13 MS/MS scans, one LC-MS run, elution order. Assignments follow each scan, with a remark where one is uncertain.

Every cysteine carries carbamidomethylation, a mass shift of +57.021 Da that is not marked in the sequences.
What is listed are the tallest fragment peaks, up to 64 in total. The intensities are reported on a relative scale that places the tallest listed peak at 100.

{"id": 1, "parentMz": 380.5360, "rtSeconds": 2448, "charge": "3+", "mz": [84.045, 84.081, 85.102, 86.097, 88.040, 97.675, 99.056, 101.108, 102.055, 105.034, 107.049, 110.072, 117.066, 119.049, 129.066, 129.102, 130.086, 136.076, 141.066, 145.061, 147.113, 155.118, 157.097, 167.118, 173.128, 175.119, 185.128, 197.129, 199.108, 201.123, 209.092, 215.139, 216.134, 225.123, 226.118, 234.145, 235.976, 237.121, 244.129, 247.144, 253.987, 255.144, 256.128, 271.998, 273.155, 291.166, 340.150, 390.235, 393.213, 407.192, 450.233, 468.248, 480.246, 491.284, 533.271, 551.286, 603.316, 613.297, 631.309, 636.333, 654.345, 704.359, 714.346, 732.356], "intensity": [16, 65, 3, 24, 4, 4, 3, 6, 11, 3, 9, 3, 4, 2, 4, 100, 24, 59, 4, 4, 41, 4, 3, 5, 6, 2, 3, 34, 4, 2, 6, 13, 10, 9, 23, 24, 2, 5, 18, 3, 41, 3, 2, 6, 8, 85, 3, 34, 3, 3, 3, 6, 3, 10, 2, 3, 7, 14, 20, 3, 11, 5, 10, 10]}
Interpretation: ELDKYTVGSK (prob. 0.99)
Annotation: 147.113 y1, 234.145 y2, 291.166 y3, 390.235 y4, 491.284 y5, 654.345 y6, 129.102 y1-H2O, 130.086 y1-NH3, 216.134 y2-H2O, 273.155 y3-H2O, 636.333 y6-H2O, 225.123 b2-H2O, 340.150 b3-H2O, 468.248 b4-H2O, 631.309 b5-H2O, 732.356 b6-H2O, 102.055 a1, 215.139 a2, 117.066 GS-CO internal, 145.061 GS internal, 157.097 VG internal, 173.128 TV-CO internal, 201.123 TV internal, 244.129 DK internal, 393.213 KYT internal, 407.192 DKY internal, 84.045 Imm-E-H2O, 84.081 Imm-K-NH3, 86.097 Imm-L/I, 88.040 Imm-D, 101.108 Imm-K, 136.076 Imm-Y

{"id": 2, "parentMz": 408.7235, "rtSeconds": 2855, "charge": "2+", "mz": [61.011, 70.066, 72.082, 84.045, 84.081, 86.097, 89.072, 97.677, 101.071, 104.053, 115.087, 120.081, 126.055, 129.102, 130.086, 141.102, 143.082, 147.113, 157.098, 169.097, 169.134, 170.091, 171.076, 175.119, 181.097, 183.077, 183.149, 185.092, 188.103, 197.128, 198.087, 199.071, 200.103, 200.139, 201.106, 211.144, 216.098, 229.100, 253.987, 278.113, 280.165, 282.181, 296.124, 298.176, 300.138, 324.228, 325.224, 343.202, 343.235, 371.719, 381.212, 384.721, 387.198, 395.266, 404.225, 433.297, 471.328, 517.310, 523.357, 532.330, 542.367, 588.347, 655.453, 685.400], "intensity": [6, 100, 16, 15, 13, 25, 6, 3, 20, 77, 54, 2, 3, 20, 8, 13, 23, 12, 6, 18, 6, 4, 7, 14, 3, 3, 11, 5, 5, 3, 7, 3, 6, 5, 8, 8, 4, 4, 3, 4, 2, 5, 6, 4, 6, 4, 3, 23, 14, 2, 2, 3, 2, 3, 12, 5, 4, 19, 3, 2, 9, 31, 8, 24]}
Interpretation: MPALTQR (prob. 0.98)
Annotation: 175.119 y1, 404.225 y3, 517.310 y4, 588.347 y5, 685.400 y6, 343.202 y6++, 229.100 b2, 300.138 b3, 387.198 y3-NH3, 201.106 a2, 141.102 PA-CO internal, 169.097 PA internal, 282.181 PAL internal, 70.066 Imm-P, 84.045 Imm-Q-NH3, 86.097 Imm-L/I, 101.071 Imm-Q, 104.053 Imm-M
Likely also present: AAQSPLLAKPVK [z=3] - 143.082 b2, 147.113 y1, 343.235 y3, 471.328 y4, 542.367 y5, 655.453 y6

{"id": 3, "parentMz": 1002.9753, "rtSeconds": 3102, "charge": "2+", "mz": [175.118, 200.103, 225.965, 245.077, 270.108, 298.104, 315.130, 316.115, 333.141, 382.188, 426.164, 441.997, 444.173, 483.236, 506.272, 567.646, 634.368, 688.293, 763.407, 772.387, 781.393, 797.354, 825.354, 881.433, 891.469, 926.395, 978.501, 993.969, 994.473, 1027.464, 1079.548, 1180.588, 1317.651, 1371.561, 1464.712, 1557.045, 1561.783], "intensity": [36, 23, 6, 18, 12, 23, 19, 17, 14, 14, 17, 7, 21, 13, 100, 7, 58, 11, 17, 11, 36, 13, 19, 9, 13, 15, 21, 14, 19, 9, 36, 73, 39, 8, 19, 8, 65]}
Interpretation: EDAQPFHTTSQEKPAYR (prob. 0.99)
Annotation: 175.118 y1, 506.272 y4, 634.368 y5, 763.407 y6, 891.469 y7, 978.501 y8, 1079.548 y9, 1180.588 y10, 1317.651 y11, 1464.712 y12, 1561.783 y13, 781.393 y13++, 245.077 b2, 316.115 b3, 444.173 b4, 688.293 b6, 825.354 b7, 926.395 b8, 772.387 y13-H2O++, 298.104 b3-H2O, 426.164 b4-H2O, 797.354 a7, 993.969 precursor-H2O++, 994.473 precursor-NH3++, 200.103 AQ internal, 315.130 DAQ internal, 382.188 PFH internal, 483.236 PFHT internal

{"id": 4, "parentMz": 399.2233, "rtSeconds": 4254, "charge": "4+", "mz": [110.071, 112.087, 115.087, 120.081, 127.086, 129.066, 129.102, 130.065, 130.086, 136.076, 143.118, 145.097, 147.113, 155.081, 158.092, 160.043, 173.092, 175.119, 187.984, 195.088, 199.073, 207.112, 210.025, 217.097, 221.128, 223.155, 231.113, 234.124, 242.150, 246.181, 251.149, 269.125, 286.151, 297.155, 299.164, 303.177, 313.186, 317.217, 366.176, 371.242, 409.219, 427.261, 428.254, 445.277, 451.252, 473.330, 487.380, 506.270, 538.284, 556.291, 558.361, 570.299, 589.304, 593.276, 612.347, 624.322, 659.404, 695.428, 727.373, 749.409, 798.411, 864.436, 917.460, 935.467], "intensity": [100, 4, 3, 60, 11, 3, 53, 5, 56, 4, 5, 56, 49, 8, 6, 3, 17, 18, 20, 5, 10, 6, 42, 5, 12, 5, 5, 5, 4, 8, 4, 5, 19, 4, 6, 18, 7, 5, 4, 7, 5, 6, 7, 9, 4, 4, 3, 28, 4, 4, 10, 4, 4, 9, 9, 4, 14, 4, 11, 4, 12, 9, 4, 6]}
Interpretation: TADNRIIDHIQAVK (prob. 0.99)
Annotation: 147.113 y1, 246.181 y2, 317.217 y3, 445.277 y4, 558.361 y5, 173.092 b2, 129.102 y1-H2O, 130.086 y1-NH3, 428.254 y4-NH3, 155.081 b2-H2O, 145.097 a2, 313.186 IQA internal, 366.176 IDH internal, 110.071 Imm-H, 112.087 Imm-R-NH3

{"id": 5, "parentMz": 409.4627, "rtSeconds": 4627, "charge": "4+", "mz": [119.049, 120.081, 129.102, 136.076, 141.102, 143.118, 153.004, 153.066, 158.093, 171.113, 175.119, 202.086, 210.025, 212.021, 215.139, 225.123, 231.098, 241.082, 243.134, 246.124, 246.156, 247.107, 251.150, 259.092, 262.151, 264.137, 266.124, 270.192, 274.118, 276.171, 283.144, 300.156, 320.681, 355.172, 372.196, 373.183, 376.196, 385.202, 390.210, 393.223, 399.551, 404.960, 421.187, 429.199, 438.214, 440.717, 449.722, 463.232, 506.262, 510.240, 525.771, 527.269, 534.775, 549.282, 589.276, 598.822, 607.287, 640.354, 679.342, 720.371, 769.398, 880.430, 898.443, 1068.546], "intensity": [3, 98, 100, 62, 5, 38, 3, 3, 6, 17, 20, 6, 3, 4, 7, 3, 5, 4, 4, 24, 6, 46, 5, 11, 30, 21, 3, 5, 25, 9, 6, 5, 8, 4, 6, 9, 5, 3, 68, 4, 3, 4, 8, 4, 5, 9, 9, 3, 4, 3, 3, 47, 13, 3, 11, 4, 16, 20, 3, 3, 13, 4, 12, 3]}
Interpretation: QYFKGLEELHQSR (prob. 0.99)
Annotation: 175.119 y1, 262.151 y2, 390.210 y3, 527.269 y4, 264.137 y4++, 640.354 y5, 320.681 y5++, 769.398 y6, 385.202 y6++, 898.443 y7, 449.722 y7++, 506.262 y8++, 1068.546 y9, 534.775 y9++, 598.822 y10++, 399.551 y10+++, 158.093 y1-NH3, 372.196 y3-H2O, 373.183 y3-NH3, 510.240 y4-NH3, 376.196 y6-H2O++, 880.430 y7-H2O, 440.717 y7-H2O++, 525.771 y9-H2O++, 274.118 b2-H2O, 421.187 b3-H2O, 549.282 b4-H2O, 607.287 b5-NH3, 720.371 b6-NH3, 404.960 precursor-H2O++++, 143.118 GL-CO internal, 171.113 GL internal, 215.139 LE-CO internal, 225.123 LE-H2O internal, 231.098 EE-CO internal, 241.082 EE-H2O internal, 243.134 LE internal, 251.150 LH internal, 259.092 EE internal, 266.124 HQ internal, 276.171 FK internal, 300.156 GLE internal, 429.199 GLEE internal, 120.081 Imm-F, 136.076 Imm-Y

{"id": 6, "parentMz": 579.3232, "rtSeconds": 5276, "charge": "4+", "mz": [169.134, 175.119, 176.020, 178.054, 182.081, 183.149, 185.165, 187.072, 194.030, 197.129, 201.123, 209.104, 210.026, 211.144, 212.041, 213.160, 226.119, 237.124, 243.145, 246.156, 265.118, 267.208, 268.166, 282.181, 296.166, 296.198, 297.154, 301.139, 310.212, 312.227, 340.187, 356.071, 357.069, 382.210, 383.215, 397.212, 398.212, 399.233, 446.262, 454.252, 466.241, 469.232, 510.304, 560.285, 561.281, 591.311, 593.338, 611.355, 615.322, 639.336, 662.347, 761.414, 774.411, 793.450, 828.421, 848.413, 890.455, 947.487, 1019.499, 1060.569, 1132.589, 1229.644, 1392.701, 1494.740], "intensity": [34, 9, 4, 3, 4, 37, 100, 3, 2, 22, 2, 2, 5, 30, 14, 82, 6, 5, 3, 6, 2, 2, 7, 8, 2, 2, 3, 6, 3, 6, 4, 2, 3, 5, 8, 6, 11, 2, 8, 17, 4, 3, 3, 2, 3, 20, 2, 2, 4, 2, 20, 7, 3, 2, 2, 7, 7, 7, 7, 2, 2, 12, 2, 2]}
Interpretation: VIVPVANKTYPLEEVAHAHAR (prob. 0.99)
Annotation: 175.119 y1, 246.156 y2, 383.215 y3, 454.252 y4, 591.311 y5, 662.347 y6, 761.414 y7, 890.455 y8, 1019.499 y9, 1132.589 y10, 1229.644 y11, 615.322 y11++, 1392.701 y12, 213.160 b2, 312.227 b3, 185.165 a2, 169.134 VP-CO internal, 183.149 PL-CO internal, 197.129 VP internal, 209.104 AH internal, 211.144 PL internal, 237.124 TY-CO internal, 243.145 NK internal, 265.118 TY internal, 268.166 PVA internal, 296.198 VPV internal, 310.212 IVP internal, 340.187 PLE internal, 382.210 PVAN internal, 469.232 PLEE internal, 510.304 PVANK internal, 611.355 PVANKT internal, 639.336 PLEEVA internal

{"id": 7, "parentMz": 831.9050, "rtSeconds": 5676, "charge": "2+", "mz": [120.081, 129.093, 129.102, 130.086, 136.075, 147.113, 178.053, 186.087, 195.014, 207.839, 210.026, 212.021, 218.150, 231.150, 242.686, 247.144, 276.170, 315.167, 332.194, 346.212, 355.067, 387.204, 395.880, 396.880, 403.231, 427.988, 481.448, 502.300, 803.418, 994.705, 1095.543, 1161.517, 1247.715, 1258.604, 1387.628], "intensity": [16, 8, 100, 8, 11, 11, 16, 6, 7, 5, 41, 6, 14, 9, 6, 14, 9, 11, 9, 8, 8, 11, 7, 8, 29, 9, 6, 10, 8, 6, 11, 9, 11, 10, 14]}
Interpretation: KFEYSYEDVVANAK (prob. 0.99)
Annotation: 147.113 y1, 218.150 y2, 332.194 y3, 403.231 y4, 502.300 y5, 1095.543 y10, 1258.604 y11, 1387.628 y12, 276.170 b2, 1161.517 b9, 129.102 y1-H2O, 130.086 y1-NH3, 315.167 y3-NH3, 387.204 b3-H2O, 120.081 Imm-F, 136.075 Imm-Y

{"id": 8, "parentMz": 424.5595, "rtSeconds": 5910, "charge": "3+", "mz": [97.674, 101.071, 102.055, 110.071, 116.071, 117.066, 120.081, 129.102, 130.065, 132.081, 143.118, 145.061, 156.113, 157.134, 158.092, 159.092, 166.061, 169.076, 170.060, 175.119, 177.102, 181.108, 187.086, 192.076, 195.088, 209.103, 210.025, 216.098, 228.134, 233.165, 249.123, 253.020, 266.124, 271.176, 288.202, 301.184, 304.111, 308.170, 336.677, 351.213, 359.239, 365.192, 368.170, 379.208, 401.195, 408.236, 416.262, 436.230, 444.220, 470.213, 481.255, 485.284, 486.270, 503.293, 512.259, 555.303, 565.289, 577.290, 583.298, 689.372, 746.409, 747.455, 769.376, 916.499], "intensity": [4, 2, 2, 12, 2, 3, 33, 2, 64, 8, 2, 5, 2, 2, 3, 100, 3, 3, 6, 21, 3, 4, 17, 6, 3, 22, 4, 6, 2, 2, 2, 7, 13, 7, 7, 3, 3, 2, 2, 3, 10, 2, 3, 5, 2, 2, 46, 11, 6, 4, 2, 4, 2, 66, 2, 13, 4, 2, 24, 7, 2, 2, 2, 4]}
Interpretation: AHGIGFWSGAIR (prob. 0.99)
Annotation: 175.119 y1, 288.202 y2, 359.239 y3, 416.262 y4, 503.293 y5, 689.372 y6, 209.103 b2, 266.124 b3, 379.208 b4, 436.230 b5, 583.298 b6, 769.376 b7, 158.092 y1-NH3, 271.176 y2-NH3, 485.284 y5-H2O, 486.270 y5-NH3, 336.677 y6-NH3++, 565.289 b6-H2O, 181.108 a2, 351.213 a4, 408.236 a5, 555.303 a6, 117.066 SG-CO internal, 145.061 SG internal, 195.088 HG internal, 216.098 SGA internal, 228.134 GIG internal, 308.170 HGI internal, 365.192 HGIG internal, 110.071 Imm-H, 120.081 Imm-F, 159.092 Imm-W

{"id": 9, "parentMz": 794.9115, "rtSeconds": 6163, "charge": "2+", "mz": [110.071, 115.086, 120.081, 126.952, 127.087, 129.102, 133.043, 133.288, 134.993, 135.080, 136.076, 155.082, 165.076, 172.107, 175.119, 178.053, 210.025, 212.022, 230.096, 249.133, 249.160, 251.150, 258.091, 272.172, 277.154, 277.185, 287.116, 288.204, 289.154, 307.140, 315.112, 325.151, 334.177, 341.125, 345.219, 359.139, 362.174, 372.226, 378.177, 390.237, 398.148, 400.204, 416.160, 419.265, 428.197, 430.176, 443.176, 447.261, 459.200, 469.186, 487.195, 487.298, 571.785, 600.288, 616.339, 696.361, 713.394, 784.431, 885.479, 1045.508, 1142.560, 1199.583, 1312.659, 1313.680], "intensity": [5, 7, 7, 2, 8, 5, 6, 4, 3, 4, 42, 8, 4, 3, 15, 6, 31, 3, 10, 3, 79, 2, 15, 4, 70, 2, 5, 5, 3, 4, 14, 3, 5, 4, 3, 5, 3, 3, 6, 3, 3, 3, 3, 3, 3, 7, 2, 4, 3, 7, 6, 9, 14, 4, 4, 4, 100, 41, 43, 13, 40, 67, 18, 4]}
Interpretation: LYLGPCTAPEAQLR (prob. 0.99)
Annotation: 175.119 y1, 288.204 y2, 487.298 y4, 616.339 y5, 713.394 y6, 784.431 y7, 885.479 y8, 1045.508 y9, 1142.560 y10, 571.785 y10++, 1199.583 y11, 1312.659 y12, 277.154 b2, 390.237 b3, 447.261 b4, 696.361 y6-NH3, 372.226 b3-H2O, 249.160 a2, 419.265 a4, 127.087 GP-CO internal, 155.082 GP internal, 230.096 PC-CO internal, 258.091 PC internal, 315.112 GPC internal, 334.177 YLG internal, 341.125 PCT-H2O internal, 359.139 PCT internal, 416.160 GPCT internal, 428.197 LGPC internal, 430.176 PCTA internal, 133.043 Imm-C(cam), 136.076 Imm-Y

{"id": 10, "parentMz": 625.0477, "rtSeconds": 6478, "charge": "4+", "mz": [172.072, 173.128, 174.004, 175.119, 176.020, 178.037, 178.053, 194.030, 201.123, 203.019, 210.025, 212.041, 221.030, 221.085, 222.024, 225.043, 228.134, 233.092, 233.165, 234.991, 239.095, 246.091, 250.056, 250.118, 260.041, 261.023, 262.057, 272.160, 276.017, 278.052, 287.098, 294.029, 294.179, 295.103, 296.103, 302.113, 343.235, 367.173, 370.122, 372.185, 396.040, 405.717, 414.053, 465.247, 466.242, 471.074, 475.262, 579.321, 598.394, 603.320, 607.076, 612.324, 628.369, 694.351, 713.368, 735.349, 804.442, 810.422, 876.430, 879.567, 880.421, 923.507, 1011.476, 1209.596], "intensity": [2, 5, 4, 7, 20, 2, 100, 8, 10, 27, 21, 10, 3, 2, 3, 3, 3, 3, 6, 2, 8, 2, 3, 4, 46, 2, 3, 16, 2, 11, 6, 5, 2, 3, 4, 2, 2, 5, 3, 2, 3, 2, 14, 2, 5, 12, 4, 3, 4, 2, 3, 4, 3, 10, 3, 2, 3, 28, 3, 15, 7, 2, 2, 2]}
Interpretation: TQHVLDWMNYDGNLPTHNSVR (prob. 0.99)
Annotation: 175.119 y1, 475.262 y4, 612.324 y5, 713.368 y6, 810.422 y7, 405.717 y7++, 923.507 y8, 1209.596 y11, 367.173 b3, 466.242 b4, 579.321 b5, 694.351 b6, 1011.476 b8, 735.349 y13-NH3++

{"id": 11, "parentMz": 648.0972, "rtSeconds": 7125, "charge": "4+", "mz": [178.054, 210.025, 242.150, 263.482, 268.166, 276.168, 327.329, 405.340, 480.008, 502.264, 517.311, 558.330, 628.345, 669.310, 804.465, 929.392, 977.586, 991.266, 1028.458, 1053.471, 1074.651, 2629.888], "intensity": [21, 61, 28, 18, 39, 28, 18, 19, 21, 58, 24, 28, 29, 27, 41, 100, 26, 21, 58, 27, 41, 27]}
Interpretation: RTELQTEEDAVGSVPPLHLTAGLR (prob. 0.60)
Annotation: 517.311 y5, 977.586 y9, 1074.651 y10, 628.345 b5

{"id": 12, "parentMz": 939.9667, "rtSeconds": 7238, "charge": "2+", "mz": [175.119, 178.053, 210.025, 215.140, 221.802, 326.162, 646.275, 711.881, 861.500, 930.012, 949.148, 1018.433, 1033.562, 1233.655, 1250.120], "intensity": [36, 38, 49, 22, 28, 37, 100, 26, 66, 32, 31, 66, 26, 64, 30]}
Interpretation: WRMGDTVGDVAIQQFR (prob. 0.90)
Annotation: 175.119 y1, 861.500 y7, 1033.562 y9, 1233.655 y11, 646.275 b5, 1018.433 b9, 326.162 b2-NH3

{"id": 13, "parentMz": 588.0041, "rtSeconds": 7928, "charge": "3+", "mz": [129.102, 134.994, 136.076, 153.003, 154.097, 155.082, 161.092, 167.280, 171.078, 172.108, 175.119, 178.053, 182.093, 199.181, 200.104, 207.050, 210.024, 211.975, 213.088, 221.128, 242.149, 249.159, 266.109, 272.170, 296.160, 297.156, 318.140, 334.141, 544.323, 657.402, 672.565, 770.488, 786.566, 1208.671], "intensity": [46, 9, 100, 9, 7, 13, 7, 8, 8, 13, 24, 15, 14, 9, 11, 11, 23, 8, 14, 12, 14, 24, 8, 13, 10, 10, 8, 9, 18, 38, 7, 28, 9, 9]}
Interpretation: QALLQSVDHLLQLQR (prob. 0.90)
Annotation: 175.119 y1, 544.323 y4, 657.402 y5, 770.488 y6, 1208.671 y10, 200.104 b2, 182.093 b2-H2O, 296.160 b3-NH3, 172.108 a2

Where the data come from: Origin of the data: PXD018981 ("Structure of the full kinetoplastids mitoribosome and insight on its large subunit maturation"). The study covers Leishmania tarentolae and Trypanosoma cruzi cruzi. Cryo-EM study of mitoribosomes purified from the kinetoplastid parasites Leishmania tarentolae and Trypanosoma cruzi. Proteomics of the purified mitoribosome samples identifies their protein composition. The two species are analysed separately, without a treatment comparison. Peptides were generated by digestion with trypsin. The peptide ions were fragmented by HCD; the mass spectrometer was Q Exactive.